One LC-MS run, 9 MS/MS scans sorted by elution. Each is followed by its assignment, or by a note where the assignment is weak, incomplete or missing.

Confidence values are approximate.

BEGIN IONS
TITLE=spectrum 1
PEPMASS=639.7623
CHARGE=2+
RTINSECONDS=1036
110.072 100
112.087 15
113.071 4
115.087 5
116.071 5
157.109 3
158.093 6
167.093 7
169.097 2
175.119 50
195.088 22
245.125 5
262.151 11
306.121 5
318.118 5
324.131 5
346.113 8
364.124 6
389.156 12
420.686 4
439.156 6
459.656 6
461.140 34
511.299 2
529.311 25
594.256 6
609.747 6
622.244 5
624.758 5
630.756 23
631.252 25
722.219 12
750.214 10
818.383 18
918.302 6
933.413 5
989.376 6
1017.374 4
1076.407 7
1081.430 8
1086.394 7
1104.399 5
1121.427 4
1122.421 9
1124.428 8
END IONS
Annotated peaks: 175.119 (y1), 262.151 (y2), 529.311 (y5), 818.383 (y7), 933.413 (y8), 195.088 (b2), 346.113 (b3), 461.140 (b4), 750.214 (b6), 918.302 (b8), 459.656 (b8++), 1017.374 (b9), 1104.399 (b10), 157.109 (y1-H2O), 158.093 (y1-NH3), 245.125 (y2-NH3), 511.299 (y5-H2O), 1124.428 (y10-NH3), 1086.394 (b10-H2O), 167.093 (a2), 318.118 (a3), 722.219 (a6), 989.376 (a9), 1076.407 (a10), 630.756 (precursor-H2O++), 631.252 (precursor-NH3++), 169.097 (int. PA), 110.072 (Imm-H), 112.087 (Imm-R-NH3)
Best candidate: HGEDC(cam)EPAVSR, carrying a sodium ion in place of a proton (+21.982 Da) at an undetermined site
Match confidence: 90%
Runners-up: none close

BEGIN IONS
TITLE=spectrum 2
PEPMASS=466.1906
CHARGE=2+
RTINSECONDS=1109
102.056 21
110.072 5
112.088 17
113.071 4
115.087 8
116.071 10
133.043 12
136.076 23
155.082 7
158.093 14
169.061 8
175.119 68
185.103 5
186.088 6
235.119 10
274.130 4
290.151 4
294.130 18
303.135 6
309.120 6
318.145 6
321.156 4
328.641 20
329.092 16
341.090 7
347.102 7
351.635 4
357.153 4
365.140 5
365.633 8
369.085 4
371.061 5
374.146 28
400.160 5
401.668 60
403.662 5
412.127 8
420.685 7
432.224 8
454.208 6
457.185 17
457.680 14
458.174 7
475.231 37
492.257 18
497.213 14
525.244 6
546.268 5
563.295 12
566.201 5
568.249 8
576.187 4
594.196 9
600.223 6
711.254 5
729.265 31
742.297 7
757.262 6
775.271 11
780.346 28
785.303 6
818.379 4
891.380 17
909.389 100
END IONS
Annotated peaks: 175.119 (y1), 492.257 (y4), 563.295 (y5), 780.346 (y7), 369.085 (b3), 594.196 (b6), 757.262 (b7), 158.093 (y1-NH3), 321.156 (y2-NH3), 475.231 (y4-NH3), 546.268 (y5-NH3), 576.187 (b6-H2O), 341.090 (a3), 566.201 (a6), 729.265 (a7), 457.185 (precursor-H2O++), 457.680 (precursor-NH3++), 318.145 (int. PGY), 112.088 (Imm-R-NH3), 133.043 (Imm-C(cam)), 136.076 (Imm-Y)
Best candidate: EGC(cam)APGYR and a sodium ion in place of a proton (+21.982 Da), position not fixed by the fragments
Match confidence: 90%
Runners-up: none close

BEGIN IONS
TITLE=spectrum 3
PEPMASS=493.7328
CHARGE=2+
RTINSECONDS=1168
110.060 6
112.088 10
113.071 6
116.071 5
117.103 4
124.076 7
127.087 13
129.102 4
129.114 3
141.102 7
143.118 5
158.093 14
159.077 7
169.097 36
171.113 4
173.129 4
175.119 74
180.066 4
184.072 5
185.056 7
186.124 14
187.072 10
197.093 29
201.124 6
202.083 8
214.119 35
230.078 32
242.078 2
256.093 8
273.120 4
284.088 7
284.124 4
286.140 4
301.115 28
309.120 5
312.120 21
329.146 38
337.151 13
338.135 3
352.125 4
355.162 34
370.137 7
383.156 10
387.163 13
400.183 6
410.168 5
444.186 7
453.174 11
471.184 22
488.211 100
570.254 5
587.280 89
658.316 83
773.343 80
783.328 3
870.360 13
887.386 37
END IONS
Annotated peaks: 175.119 (y1), 387.163 (y3), 488.211 (y4), 587.280 (y5), 658.316 (y6), 773.343 (y7), 887.386 (y8), 214.119 (b2), 329.146 (b3), 400.183 (b4), 158.093 (y1-NH3), 273.120 (y2-NH3), 370.137 (y3-NH3), 471.184 (y4-NH3), 570.254 (y5-NH3), 870.360 (y8-NH3), 197.093 (b2-NH3), 312.120 (b3-NH3), 383.156 (b4-NH3), 186.124 (a2), 143.118 (int. AV-CO), 159.077 (int. DA-CO), 171.113 (int. AV), 173.129 (int. VT-CO), 187.072 (int. DA), 201.124 (int. VT), 202.083 (int. ND-CO), 230.078 (int. ND), 286.140 (int. DAV), 301.115 (int. NDA), 112.088 (Imm-R-NH3), 129.114 (Imm-R)
Best candidate: VNDAVTN(-nh3)DR
Match confidence: 65%
Runners-up: none close

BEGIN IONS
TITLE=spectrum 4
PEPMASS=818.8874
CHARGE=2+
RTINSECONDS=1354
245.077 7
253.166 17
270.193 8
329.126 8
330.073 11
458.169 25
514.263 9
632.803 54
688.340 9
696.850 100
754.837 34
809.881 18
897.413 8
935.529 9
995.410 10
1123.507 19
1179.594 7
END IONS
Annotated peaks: 458.169 (y3), 897.413 (y7), 1123.507 (y9), 696.850 (y11++), 245.077 (b2), 514.263 (b4), 1179.594 (b10), 688.340 (y11-NH3++), 809.881 (precursor-H2O++), 270.193 (int. IR)
Best candidate: EDIRPEVPKDEC(cam)K + a sodium ion in place of a proton (+21.982 Da) (site open)
Match confidence: 40%
Runners-up: none close

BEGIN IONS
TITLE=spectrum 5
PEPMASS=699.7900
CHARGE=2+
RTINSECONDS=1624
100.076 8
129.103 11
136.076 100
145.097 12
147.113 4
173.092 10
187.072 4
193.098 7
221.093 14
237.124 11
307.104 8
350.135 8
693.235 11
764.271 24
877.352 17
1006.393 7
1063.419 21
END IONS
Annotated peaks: 147.113 (y1), 693.235 (y5), 764.271 (y6), 877.352 (y7), 1006.393 (y8), 1063.419 (y9), 173.092 (b2), 129.103 (y1-H2O), 145.097 (a2), 187.072 (int. GE), 193.098 (int. YG-CO), 221.093 (int. YG), 350.135 (int. YGE), 136.076 (Imm-Y)
Best candidate: ATYGELAD(-h2o)C(cam)C(cam)EK
Match confidence: 60%
Runners-up: ATYGELADC(cam)C(cam)E(-h2o)K 25%
The peaks do not settle the modification site.

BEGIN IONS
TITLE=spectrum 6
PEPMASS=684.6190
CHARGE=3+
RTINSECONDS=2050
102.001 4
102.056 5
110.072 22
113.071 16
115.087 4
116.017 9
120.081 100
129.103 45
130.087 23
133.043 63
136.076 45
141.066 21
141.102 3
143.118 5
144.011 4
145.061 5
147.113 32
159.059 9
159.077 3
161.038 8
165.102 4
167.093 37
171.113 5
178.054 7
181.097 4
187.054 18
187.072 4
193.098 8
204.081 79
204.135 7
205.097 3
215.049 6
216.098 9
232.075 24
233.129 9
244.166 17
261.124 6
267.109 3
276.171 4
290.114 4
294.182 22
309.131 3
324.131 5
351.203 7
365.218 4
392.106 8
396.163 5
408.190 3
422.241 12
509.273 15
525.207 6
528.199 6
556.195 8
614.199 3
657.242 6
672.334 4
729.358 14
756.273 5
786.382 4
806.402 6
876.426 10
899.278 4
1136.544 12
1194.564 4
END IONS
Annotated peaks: 147.113 (y1), 294.182 (y2), 365.218 (y3), 422.241 (y4), 509.273 (y5), 672.334 (y6), 729.358 (y7), 876.426 (y8), 1136.544 (y10), 232.075 (b2), 392.106 (b3), 129.103 (y1-H2O), 130.087 (y1-NH3), 276.171 (y2-H2O), 899.278 (b7-NH3), 133.043 (a1), 204.081 (a2), 145.061 (int. SG), 205.097 (int. FG), 216.098 (int. SGA), 233.129 (int. PY-CO), 261.124 (int. PY), 309.131 (int. NH(cam)), 324.131 (int. H(cam)E), 396.163 (int. SNH(cam)), 408.190 (int. PYF), 525.207 (int. SNH(cam)E), 556.195 (int. C(cam)SNH(cam)), 102.056 (Imm-E), 110.072 (Imm-H), 120.081 (Imm-F), 136.076 (Imm-Y)
Best candidate: C(cam)AC(cam)SNH(cam)EPYFGYSGAFK
Match confidence: 55%
Runners-up: C(cam)AC(cam)SNHE(cam)PYFGYSGAFK 15%
The peaks do not settle the modification site.

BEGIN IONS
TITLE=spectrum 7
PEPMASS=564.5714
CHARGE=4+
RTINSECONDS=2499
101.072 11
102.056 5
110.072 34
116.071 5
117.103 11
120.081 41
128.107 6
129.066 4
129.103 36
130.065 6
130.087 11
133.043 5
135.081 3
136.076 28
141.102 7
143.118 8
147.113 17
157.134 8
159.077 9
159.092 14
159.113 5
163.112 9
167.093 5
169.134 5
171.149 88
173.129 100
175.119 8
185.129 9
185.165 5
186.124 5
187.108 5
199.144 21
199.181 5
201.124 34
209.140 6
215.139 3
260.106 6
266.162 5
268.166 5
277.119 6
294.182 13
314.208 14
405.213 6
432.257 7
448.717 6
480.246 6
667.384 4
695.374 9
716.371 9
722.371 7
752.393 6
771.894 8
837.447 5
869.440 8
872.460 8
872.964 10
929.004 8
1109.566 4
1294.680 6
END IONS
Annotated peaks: 147.113 (y1), 294.182 (y2), 695.374 (y6), 1109.566 (y9), 1294.680 (y10), 716.371 (y11++), 872.460 (y14++), 929.004 (y15++), 199.144 (b2), 129.103 (y1-H2O), 130.087 (y1-NH3), 405.213 (y3-H2O), 771.894 (y12-NH3++), 268.166 (b3-H2O), 171.149 (a2), 157.134 (int. LA-CO), 159.113 (int. VS-CO), 173.129 (int. SI-CO), 185.129 (int. LA), 186.124 (int. GK), 187.108 (int. VS), 201.124 (int. SI), 277.119 (int. EF), 314.208 (int. SIL), 101.072 (Imm-Q), 102.056 (Imm-E), 110.072 (Imm-H), 120.081 (Imm-F), 159.092 (Imm-W), 872.964 (y14++ iso1)
Best candidate: VVSILAIQHK(cam)DWLSGKEFK
Match confidence: 45%
Runners-up: VVSILAIQH(cam)KDWLSGKEFK 20%
The peaks do not settle the modification site.

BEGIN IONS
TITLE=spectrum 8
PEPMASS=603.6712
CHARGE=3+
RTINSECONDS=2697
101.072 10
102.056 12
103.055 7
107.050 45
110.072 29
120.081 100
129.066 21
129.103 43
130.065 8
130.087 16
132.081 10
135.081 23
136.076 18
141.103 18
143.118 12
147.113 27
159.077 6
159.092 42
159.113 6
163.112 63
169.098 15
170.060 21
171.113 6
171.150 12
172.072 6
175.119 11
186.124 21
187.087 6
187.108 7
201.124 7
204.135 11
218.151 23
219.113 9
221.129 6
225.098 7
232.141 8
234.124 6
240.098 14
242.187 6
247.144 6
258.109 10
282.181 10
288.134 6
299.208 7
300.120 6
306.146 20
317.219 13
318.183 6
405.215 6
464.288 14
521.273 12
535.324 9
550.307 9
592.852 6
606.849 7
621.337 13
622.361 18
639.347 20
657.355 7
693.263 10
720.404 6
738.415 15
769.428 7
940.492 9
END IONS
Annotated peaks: 147.113 (y1), 218.151 (y2), 317.219 (y3), 159.113 (y3++), 464.288 (y4), 535.324 (y5), 622.361 (y6), 769.428 (y7), 940.492 (y9), 258.109 (b2), 657.355 (b5), 129.103 (y1-H2O), 130.087 (y1-NH3), 201.124 (y2-NH3), 299.208 (y3-H2O), 240.098 (b2-H2O), 639.347 (b5-H2O), 738.415 (b6-H2O), 102.056 (a1), 288.134 (int. FSA-H2O), 306.146 (int. FSA), 318.183 (int. AFV), 405.215 (int. SAFV), 101.072 (Imm-Q), 120.081 (Imm-F)
Best candidate: EQLK(cam)TVLGNFSAFVAK
Match confidence: 55%
Runners-up: (cam)-EQLKTVLGNFSAFVAK 5%
The peaks do not settle the modification site.

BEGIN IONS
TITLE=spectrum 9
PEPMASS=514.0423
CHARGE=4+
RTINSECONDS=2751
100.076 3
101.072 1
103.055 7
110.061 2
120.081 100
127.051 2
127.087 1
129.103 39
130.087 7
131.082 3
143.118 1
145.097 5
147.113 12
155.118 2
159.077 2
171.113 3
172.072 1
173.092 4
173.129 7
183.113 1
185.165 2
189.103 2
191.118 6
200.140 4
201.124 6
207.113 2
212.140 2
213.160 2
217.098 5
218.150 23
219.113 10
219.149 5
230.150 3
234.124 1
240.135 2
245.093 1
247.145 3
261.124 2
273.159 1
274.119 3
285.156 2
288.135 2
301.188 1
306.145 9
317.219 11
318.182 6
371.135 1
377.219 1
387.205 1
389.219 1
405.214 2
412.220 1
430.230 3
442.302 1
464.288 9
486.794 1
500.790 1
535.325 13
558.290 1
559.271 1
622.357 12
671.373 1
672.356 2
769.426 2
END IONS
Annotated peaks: 147.113 (y1), 218.150 (y2), 317.219 (y3), 464.288 (y4), 535.325 (y5), 622.357 (y6), 769.426 (y7), 173.092 (b2), 301.188 (b3), 430.230 (b4), 558.290 (b5), 671.373 (b6), 129.103 (y1-H2O), 130.087 (y1-NH3), 200.140 (y2-H2O), 201.124 (y2-NH3), 412.220 (b4-H2O), 145.097 (a2), 131.082 (int. SA-CO), 143.118 (int. LG-CO), 159.077 (int. SA), 171.113 (int. LG), 172.072 (int. GN), 185.165 (int. VL-CO), 191.118 (int. AF-CO), 212.140 (int. TK-H2O), 213.160 (int. VL), 219.113 (int. AF), 219.149 (int. FV-CO), 230.150 (int. TK), 247.145 (int. FV), 285.156 (int. LGN), 288.135 (int. FSA-H2O), 306.145 (int. FSA), 318.182 (int. AFV), 389.219 (int. AFVA), 405.214 (int. SAFV), 442.302 (int. LKTV), 101.072 (Imm-Q), 120.081 (Imm-F)
Best candidate: ATKEQLKTVLGNFSAFVAK at M+1
Match confidence: 30%
Runners-up: ATKEQ(deam)LKTVLGNFSAFVAK 30%; ATKEQLKTVLGN(deam)FSAFVAK 20%

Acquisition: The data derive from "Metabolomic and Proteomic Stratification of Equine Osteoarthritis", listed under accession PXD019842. Material from Equus caballus was analysed. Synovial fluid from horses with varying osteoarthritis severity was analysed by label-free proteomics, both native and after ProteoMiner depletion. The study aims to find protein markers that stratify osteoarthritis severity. Recorded for this sample: material: synovial fluid; extract: native (no depletion). Peptides were produced with trypsin as the protease. MS instrument: Q Exactive.